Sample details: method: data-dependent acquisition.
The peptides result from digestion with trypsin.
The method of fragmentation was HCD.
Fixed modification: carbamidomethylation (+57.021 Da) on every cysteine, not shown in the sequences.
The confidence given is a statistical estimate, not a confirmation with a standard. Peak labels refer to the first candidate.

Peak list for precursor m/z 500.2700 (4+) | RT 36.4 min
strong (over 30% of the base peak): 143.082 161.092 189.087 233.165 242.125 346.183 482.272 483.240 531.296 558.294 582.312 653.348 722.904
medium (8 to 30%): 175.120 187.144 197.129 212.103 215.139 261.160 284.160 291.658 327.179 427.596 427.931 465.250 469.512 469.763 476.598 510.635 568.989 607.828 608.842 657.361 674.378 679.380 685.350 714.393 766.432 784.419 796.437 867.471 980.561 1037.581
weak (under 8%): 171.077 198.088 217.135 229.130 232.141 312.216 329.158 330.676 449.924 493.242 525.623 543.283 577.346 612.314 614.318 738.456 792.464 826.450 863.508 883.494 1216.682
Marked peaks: 175.12 y1; 330.68 y5++; 558.29 y9++; 607.83 y10++; 657.36 y11++; 543.28 b5; 614.32 b6; 685.35 b7; 784.42 b8; 883.49 b9; 493.24 y8-NH3++
ID: KGDEIAAVVLQVDAERER
Est. probability: 0.90
PTMs: none; Elemental formula: C84H144N26O30; Share of listed intensity explained: 12%; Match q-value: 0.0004; Neutral mass: 1997.051 Da; Order not fixed by the main ion series: K1-I5, L10-D13, A14-E17